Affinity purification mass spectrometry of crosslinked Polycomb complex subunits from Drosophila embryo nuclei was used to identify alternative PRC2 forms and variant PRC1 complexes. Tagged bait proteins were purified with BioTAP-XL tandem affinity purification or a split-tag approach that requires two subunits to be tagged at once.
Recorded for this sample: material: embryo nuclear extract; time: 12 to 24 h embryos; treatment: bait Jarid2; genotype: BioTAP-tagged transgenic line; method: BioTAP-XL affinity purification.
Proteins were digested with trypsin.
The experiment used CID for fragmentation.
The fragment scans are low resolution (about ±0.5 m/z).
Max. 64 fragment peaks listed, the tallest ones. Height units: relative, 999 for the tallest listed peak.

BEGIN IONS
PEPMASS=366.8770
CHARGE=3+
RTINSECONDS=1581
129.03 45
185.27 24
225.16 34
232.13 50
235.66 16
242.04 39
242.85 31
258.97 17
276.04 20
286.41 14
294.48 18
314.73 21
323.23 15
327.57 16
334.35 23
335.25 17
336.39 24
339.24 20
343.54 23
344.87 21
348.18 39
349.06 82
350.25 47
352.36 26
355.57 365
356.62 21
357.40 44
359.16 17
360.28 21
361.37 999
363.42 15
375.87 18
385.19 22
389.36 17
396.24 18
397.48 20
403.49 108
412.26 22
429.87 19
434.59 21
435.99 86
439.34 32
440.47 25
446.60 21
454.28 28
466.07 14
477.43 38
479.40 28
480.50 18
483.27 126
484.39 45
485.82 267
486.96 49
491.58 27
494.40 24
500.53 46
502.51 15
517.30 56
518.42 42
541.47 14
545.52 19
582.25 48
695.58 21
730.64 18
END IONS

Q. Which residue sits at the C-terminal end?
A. R = arginine.

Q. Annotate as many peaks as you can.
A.
485.82 y_8++
483.27 y_4+
403.49 y_7-H2O++ or y_7-NH3++
517.30 b_4+
232.13 y_2+
582.25 y_5+
484.39 y_4+ 13C
348.18 y_6++
412.26 y_7++

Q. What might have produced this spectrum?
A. KFQLVNHGR
Confidence: almost certain, 99%

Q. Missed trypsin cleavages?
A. 1: after K1.

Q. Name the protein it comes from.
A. Combgap, isoform L (cg, A8DYD1), residues 444 to 452; number of other genes with the same peptide: 1.

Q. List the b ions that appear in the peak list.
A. b4.

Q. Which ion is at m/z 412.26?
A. m/z 412.26 is identified as y_7++, representing the last 7 residues (QLVNHGR), charge 2+.